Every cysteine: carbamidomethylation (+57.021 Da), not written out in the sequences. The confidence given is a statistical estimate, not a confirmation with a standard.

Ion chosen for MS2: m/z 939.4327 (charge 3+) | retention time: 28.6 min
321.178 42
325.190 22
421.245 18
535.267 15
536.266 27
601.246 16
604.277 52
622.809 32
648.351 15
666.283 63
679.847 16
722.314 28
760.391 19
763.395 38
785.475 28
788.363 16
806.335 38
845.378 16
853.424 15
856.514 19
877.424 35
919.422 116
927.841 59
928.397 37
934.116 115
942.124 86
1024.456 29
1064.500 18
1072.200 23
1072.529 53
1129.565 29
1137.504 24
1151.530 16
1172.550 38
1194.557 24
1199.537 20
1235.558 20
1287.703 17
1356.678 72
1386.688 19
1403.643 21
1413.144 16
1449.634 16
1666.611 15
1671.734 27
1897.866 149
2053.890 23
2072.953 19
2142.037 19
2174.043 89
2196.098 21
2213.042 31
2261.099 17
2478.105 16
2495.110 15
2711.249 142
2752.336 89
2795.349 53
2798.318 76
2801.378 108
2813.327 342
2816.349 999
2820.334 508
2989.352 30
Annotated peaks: 321.18: y3, 535.27: y5, 648.35: y6, 763.40: y7, 877.42: y8, 1024.46: y9, 666.28: y11++, 1897.87: y16, 2213.04: y19, 1199.54: y21++, 604.28: b6, 806.34: b8, 919.42: b9, 1129.57: b11, 1356.68: b13, 2053.89: b18, 2478.11: b22-H2O
Likeliest peptide: LM[Oxidation]SANASDLPLNIECFM[Oxidation]NDLDVSSK
Confidence: confident, 99%
Mods: oxidation on M2 and oxidation on M17
Elemental formula: C117H190N30O44S3
Precursor error: +1.7 ppm
Cleavages seen: 13 of 24
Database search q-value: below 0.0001
From protein: Heat shock 70 kDa protein 4L (Hspa4l, P48722)
Location: 276-300
Measured neutral mass: 2815.276 Da

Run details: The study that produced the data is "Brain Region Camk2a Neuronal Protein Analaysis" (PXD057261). Material from Mus musculus was analysed. Sample details: extract: BONCAT-labelled protein enrichment (DBCO beads). Proteins were proteolysed with trypsin. Instrument of acquisition: timsTOF Pro.